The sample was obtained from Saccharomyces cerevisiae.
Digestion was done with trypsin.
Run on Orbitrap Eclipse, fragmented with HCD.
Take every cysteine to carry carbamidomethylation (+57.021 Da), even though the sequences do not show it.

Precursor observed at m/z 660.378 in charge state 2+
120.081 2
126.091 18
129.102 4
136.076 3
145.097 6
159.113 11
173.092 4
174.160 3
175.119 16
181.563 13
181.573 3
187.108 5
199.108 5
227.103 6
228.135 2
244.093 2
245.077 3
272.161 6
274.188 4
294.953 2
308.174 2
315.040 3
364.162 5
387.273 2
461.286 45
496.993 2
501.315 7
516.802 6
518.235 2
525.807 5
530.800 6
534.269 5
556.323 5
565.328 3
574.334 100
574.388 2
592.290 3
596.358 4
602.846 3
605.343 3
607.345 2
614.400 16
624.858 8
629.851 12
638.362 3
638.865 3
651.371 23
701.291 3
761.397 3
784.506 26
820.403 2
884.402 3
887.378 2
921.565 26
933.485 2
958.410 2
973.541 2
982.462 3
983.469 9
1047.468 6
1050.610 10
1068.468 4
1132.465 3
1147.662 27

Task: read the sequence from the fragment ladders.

For precursor m/z 660.378 and charge 2+: neutral mass 1318.741 Da.

y series (read from the C-terminus; start 19.018, water plus a proton):
y1 175.119: +156.101 = R
y2 274.188: +99.069 = V
y3 387.273: +113.085 = L/I
y4 501.315: +114.042 = N
y5 614.400: +113.085 = L/I
y 784.506: +170.106 = maybe A + V, or G + L/I; order not shown
y 921.565: +137.059 = H
y 1050.610: +129.045 = E
y 1147.662: +97.052 = P
Step from the final y ion to the whole peptide (MH+): 172.09 = maybe A + T; order not shown

b series | from N-terminus | start H+ (1.007):
b2 173.092: +172.085 = maybe A + T; order not shown
b 933.485: +760.393 = an unassigned stretch
The last b ion falls 368.25 short of MH+ minus water, which corresponds to an unassigned stretch

What the steps support is (172.085 Da)PEH(170.106 Da)LNLVR; they leave the rest open. L = Leu or Ile.

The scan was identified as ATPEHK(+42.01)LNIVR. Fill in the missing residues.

172.085: AT, 172.085 by calculation
170.106: K(+42.01), 170.106 by calculation
The peptide's calculated mass is 1318.736 Da.

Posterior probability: 0.99
Identified fragments: 175.119 = y(1) +R | 274.188 = y(2) +V | 387.273 = y(3) +I | 501.315 = y(4) +N | 614.400 = y(5) +L | 784.506 = y(6) +K(+42.01) | 921.565 = y(7) +H | 461.286 = y(7) 2+ | 1050.610 = y(8) +E | 525.807 = y(8) 2+ | 1147.662 = y(9) +P | 574.334 = y(9) 2+ | 624.858 = y(10) 2+ +T | 173.092 = b(2) +AT | 933.485 = b(8) | 516.802 = y(8)-H2O 2+ | 565.328 = y(9)-H2O 2+ | 518.235 = b(5)-H2O | 145.097 = a(2) | 651.371 = parent-H2O 2+ | 199.108 = internal-TP | 227.103 = internal-PE | 228.135 = internal-LN | 308.174 = internal-HK(+42.01) | 364.162 = internal-PEH | 534.269 = internal-PEHK(+42.01) | 761.397 = internal-PEHK(+42.01)LN | 126.091 = Imm-K(ac)-NH3